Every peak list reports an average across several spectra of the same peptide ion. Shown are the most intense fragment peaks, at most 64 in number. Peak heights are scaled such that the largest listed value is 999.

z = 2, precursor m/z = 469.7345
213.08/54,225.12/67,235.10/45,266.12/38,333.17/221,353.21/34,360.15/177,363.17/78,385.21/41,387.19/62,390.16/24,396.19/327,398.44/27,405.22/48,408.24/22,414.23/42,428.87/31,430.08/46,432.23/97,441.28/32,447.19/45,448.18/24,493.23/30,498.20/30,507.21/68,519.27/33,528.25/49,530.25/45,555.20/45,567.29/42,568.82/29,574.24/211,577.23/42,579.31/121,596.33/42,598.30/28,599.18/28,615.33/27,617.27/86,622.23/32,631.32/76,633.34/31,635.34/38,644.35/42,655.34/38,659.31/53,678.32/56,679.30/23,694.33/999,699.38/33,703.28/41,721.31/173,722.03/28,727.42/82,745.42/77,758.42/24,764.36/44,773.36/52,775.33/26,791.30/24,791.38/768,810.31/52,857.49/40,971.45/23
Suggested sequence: FPDFVDAK
Estimated probability: 0.99
Other contenders: nothing close
Bond coverage: 6 of 7; Order not shown by the fragments: A7-K8
Labelled peaks: {"y(3)": 333.17, "y(4)": 432.23, "y(5)": 579.31, "y(6)": 694.33, "y(7)": 791.38, "y(7)++": 396.19, "b(3)": 360.15, "b(4)": 507.21, "b(6)": 721.31, "y(4)-H2O": 414.23, "y(7)-H2O": 773.36, "y(7)-H2O++": 387.19, "b(6)-H2O": 703.28, "int(PD)": 213.08, "int(PDFVD)": 574.24}

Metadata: The sample under study is from Zea mays. Fragmentation = CID.